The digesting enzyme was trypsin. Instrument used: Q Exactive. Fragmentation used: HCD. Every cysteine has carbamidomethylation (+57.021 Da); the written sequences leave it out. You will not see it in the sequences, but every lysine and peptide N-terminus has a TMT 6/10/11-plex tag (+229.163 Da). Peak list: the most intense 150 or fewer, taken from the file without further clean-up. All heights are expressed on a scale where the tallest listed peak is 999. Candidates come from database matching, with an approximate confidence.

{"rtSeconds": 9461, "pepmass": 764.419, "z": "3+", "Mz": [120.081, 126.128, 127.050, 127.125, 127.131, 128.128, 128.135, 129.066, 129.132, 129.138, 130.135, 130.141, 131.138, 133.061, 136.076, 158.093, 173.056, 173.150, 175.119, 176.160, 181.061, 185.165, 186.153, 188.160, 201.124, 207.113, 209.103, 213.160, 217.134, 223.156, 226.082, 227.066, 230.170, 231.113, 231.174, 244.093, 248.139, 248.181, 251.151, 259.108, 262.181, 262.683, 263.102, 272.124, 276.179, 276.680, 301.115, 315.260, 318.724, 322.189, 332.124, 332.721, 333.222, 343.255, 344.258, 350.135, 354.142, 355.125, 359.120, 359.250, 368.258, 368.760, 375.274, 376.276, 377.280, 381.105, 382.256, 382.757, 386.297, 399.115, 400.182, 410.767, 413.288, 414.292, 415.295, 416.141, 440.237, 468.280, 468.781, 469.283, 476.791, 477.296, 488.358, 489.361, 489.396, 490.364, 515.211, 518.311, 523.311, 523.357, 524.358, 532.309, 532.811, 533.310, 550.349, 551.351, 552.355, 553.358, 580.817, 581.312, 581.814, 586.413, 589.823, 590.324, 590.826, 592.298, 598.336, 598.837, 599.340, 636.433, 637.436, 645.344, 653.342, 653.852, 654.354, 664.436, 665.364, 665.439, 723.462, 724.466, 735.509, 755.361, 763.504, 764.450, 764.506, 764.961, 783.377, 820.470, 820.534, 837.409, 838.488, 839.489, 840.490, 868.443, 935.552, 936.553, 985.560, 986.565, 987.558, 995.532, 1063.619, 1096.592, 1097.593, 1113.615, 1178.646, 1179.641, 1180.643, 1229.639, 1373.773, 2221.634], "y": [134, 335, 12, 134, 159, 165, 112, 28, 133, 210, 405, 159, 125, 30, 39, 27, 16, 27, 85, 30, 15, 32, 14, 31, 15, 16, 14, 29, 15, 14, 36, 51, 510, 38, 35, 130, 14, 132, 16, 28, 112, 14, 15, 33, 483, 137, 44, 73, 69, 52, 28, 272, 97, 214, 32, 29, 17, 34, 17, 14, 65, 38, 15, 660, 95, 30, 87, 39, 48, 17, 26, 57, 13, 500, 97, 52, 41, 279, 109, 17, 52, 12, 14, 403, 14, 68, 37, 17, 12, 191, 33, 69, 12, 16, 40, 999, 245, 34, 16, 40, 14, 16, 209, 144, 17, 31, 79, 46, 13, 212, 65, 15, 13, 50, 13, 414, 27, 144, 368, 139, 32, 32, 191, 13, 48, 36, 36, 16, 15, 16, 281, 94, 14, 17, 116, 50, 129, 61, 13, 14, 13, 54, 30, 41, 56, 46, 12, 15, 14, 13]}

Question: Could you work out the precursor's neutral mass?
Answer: With 1.00728 as the proton mass, (m/z − 1.00728) × 3 = 2290.235 Da.

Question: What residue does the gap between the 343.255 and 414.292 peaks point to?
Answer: The step is 71.037; alanine (A) has residue mass 71.037 and matches it.

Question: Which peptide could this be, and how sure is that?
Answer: LAHLVGDQDQFDSFLK (confidence 99%)

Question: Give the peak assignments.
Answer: 376.276 (y1); 489.361 (y2); 636.433 (y3); 723.462 (y4); 838.488 (y5); 985.560 (y6); 1113.615 (y7); 343.255 (b1); 414.292 (b2); 551.351 (b3); 276.179 (b3++); 664.436 (b4); 332.721 (b4++); 382.256 (b5++); 410.767 (b6++); 935.552 (b7); 468.280 (b7++); 1063.619 (b8); 532.309 (b8++); 1178.646 (b9); 589.823 (b9++); 653.852 (b10++); 359.250 (y1-NH3); 820.470 (y5-H2O); 1096.592 (y7-NH3); 580.817 (b9-H2O++); 581.312 (b9-NH3++); 645.344 (b10-NH3++); 315.260 (a1); 386.297 (a2); 523.357 (a3); 173.056 (int. GD); 185.165 (int. LV-CO); 209.103 (int. AH); 213.160 (int. LV); 223.156 (int. HL-CO); 244.093 (int. DQ); 251.151 (int. HL); 263.102 (int. FD); 272.124 (int. VGD); 301.115 (int. GDQ); 322.189 (int. AHL); 332.124 (int. FDS-H2O); 350.135 (int. FDS); 359.120 (int. DQD); 400.182 (int. VGDQ); 416.141 (int. GDQD); 120.081 (Imm-F); 230.170 (cleaved tag); 126.128 (reporter); 127.125 (reporter); 127.131 (reporter); 128.128 (reporter); 128.135 (reporter); 129.132 (reporter); 129.138 (reporter); 130.135 (reporter); 130.141 (reporter); 131.138 (reporter); 231.174 (cleaved tag isotope); 276.680 (b3++ isotope); 333.222 (b4++ isotope); 344.258 (b1 isotope); 377.280 (y1 isotope); 382.757 (b5++ isotope); 415.295 (b2 isotope); 468.781 (b7++ isotope); 469.283 (b7++ 2nd isotope); 490.364 (y2 isotope); 524.358 (a3 isotope); 532.811 (b8++ isotope); 533.310 (b8++ 2nd isotope); 552.355 (b3 isotope); 553.358 (b3 2nd isotope); 581.814 (b9-NH3++ isotope); 590.324 (b9++ isotope); 590.826 (b9++ 2nd isotope); 637.436 (y3 isotope); 654.354 (b10++ isotope); 665.439 (b4 isotope); 724.466 (y4 isotope); 839.489 (y5 isotope); 840.490 (y5 2nd isotope); 936.553 (b7 isotope); 986.565 (y6 isotope); 1097.593 (y7-NH3 isotope); 1179.641 (b9 isotope); 1180.643 (b9 2nd isotope)